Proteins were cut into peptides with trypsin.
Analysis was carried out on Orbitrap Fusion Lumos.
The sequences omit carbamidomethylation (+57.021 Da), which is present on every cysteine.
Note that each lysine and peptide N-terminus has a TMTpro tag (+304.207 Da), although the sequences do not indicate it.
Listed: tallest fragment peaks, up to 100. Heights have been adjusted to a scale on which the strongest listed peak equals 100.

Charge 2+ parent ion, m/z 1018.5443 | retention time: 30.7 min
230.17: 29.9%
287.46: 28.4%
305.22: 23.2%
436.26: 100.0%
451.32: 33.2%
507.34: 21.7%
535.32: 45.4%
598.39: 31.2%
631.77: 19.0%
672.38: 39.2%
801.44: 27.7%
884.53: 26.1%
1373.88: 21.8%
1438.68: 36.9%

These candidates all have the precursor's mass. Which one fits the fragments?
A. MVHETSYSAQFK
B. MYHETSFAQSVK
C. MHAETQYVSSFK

The answer is A, MVHETSYSAQFK. A count of matched b and y ions gives 7 for A, 2 for B and 4 for C.

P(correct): 0.99
Annotated peaks:
  451.32 y1+
  598.39 y2+
  884.53 y5+
  436.26 b1+
  535.32 b2+
  672.38 b3+
  1438.68 b10+
  507.34 a2+
  305.22 whole tag